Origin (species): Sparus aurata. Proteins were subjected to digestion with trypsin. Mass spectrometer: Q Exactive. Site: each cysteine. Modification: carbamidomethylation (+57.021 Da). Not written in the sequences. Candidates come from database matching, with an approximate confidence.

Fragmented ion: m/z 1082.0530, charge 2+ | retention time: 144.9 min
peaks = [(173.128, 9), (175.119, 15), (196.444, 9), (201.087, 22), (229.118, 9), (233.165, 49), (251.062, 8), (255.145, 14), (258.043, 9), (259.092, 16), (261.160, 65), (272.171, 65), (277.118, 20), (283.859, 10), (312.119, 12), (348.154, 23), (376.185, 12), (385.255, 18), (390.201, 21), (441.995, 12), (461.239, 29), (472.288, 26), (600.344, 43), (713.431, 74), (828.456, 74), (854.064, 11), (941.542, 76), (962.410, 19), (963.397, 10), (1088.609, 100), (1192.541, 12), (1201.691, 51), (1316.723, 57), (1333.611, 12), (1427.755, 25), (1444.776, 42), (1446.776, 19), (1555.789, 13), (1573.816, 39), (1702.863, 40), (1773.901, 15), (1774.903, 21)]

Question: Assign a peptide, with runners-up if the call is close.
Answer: LFEAEEQDLFLDIQSLPR, probability 0.99

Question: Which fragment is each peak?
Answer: 175.12 y1; 272.17 y2; 385.26 y3; 472.29 y4; 600.34 y5; 713.43 y6; 828.46 y7; 941.54 y8; 1088.61 y9; 1201.69 y10; 1316.72 y11; 1444.78 y12; 1573.82 y13; 1702.86 y14; 1773.90 y15; 261.16 b2; 390.20 b3; 461.24 b4; 962.41 b8; 255.15 y2-NH3; 1427.76 y12-NH3; 233.17 a2; 201.09 internal EA; 229.12 internal DL; 259.09 internal EE; 277.12 internal FE; 348.15 internal FEA; 376.19 internal DLF; 1774.90 y15 isotope

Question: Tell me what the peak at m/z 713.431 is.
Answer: m/z 713.431 corresponds to y6, i.e. the last 6 residues (IQSLPR), charge 1+.